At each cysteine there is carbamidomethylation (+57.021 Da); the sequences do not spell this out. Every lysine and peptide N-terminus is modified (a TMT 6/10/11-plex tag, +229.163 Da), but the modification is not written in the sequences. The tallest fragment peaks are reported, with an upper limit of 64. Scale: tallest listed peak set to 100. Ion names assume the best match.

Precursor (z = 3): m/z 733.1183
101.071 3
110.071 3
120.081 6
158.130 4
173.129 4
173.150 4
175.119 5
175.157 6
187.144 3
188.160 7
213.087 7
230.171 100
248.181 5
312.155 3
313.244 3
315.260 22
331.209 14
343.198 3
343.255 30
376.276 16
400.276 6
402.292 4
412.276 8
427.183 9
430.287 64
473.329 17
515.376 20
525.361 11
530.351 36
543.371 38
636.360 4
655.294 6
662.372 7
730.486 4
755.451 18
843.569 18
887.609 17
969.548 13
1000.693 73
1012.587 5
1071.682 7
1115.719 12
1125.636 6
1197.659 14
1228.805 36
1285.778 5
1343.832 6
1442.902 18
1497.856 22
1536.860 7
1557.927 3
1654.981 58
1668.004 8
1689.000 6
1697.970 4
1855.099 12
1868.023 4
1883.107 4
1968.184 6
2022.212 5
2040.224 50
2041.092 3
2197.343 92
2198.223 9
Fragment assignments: 376.276 -> y1, 473.329 -> y2, 530.351 -> y3, 887.609 -> y4, 1000.693 -> y5, 1115.719 -> y6, 1228.805 -> y7, 1343.832 -> y8, 1442.902 -> y9, 1557.927 -> y10, 1654.981 -> y11, 1855.099 -> y13, 343.255 -> b1, 430.287 -> b2, 543.371 -> b3, 755.451 -> b5, 969.548 -> b7, 1197.659 -> b9, 1668.004 -> b11, 412.276 -> b2-H2O, 525.361 -> b3-H2O, 315.260 -> a1, 402.292 -> a2, 515.376 -> a3, 2197.343 -> precursor, 213.087 -> PD internal, 312.155 -> PDV internal, 427.183 -> PDVD internal, 655.294 -> PDVDLD internal, 230.171 -> cleaved tag
Top hit: ISIPDVDLDLKGPK
Assignment confidence: 99%
PTMs: only the fixed ones; Molecular formula: C92[13C]12H176N19[15N]3O28; Calculated mass: 2196.3338 Da; Explained intensity: 75%; Backbone bonds with an ion: 13 of 13; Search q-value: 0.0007; Precursor neutral mass: 2196.333 Da; Order taken from the database: none

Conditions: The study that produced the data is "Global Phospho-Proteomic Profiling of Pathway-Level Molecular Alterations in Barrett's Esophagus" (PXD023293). Sample origin: Homo sapiens. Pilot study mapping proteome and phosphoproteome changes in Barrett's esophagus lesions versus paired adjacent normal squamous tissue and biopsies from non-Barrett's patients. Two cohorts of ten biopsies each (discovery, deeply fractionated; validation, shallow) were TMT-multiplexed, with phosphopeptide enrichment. Proteins were proteolysed with trypsin. These spectra were measured on Q Exactive HF-X. The software merged each recognised isotope cluster into one peak at charge 1.